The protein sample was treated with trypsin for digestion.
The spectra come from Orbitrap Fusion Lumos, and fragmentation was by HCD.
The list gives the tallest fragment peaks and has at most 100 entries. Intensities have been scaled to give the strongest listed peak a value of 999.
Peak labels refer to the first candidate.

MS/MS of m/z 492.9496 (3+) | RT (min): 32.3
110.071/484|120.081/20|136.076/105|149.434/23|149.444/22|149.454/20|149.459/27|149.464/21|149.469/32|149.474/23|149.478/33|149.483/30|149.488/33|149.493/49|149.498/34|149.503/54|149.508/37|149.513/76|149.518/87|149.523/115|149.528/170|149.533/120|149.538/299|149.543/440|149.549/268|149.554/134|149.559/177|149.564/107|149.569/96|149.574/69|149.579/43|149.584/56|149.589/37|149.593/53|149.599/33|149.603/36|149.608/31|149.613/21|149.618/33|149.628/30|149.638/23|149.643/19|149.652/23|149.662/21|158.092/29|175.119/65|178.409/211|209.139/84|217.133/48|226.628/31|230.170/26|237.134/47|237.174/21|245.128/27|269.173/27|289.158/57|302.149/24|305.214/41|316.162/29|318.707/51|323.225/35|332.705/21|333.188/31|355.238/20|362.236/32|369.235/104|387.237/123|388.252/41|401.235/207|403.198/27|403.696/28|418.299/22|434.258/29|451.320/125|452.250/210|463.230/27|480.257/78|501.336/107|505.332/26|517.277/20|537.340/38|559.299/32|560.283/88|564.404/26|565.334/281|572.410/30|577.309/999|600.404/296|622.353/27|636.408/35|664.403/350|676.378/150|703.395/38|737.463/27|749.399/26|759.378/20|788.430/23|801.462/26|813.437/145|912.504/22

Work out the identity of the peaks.
577.309 is y5 | 110.071 is Imm-H | 664.403 is b3 | 600.404 is b3-CH4SO | 565.334 is b2 | 452.250 is b1 | 401.235 is b4²⁺ | 676.378 is y6 | 813.437 is y7 | 501.336 is b2-CH4SO | 560.283 is y5-NH3 | 209.139 is int(VH-CO) | 480.257 is y4 | 175.119 is y1 | 289.158 is y5²⁺ | 217.133 is int(PF-CO) | 237.134 is int(VH) | 305.214 is cleaved tag | 537.340 is a2 | 636.408 is a3 | 559.299 is y5-H2O | 333.188 is y3 | 158.092 is y1-NH3 | 316.162 is y3-NH3 | 737.463 is b4-CH4SO | 463.230 is y4-NH3 | 403.198 is int(PFGT) | 245.128 is int(PF) | 801.462 is b4 | 302.149 is int(PFG) | 912.504 is y8 | 120.081 is Imm-F

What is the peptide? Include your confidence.
(tmtpro)-M(ox)IVHVPFGTR
Est. probability: 99%